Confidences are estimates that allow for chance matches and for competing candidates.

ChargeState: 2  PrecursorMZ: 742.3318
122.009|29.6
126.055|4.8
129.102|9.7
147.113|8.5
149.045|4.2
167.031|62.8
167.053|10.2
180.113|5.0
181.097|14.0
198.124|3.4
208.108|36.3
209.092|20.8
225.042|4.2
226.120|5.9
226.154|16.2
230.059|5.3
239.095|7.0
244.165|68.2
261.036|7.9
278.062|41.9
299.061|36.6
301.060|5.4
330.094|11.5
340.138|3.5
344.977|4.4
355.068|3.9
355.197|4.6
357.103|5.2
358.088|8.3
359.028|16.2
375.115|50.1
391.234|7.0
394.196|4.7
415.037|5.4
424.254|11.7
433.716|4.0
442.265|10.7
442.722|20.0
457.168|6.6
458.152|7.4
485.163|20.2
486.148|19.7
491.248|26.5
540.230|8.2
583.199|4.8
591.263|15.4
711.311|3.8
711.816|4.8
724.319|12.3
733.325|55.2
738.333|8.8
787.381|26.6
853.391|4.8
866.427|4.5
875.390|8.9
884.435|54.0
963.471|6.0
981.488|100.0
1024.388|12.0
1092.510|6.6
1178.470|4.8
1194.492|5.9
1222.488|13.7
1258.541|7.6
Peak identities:
y1 +K	147.113
y2 +P	244.165
y4 +PT	442.265
y5 +C[+45.9877]	591.263
y7 +PV	787.381
y7^2	394.196
y8 +P	884.435
y8^2	442.722
y9 +P	981.488
y9^2	491.248
y11 +C[+45.9877]Q	1258.541
b2 +QP	226.120
b3 +C[+45.9877]	375.115
y1-H2O	129.102
y2-H2O	226.154
y4-H2O	424.254
y8-H2O	866.427
y8-H2O^2	433.716
y9-H2O	963.471
b2-H2O	208.108
b2-NH3	209.092
b3-H2O	357.103
b3-NH3	358.088
b4-H2O	485.163
b4-NH3	486.148
b5-NH3	583.199
b8-H2O	875.390
b9-H2O	1024.388
b11-H2O	1222.488
a2	198.124
precursor-H2O^2	733.325
internal-C[+45.9877]Q	278.062
internal-PPPV	391.234
internal-PPPVC[+45.9877]	540.230
Peptide: QPC[+45.9877]QPPPVC[+45.9877]PTPK
Certainty: 0.90

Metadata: Proteins were subjected to digestion with trypsin. Which instrument and fragmentation? Q Exactive and HCD.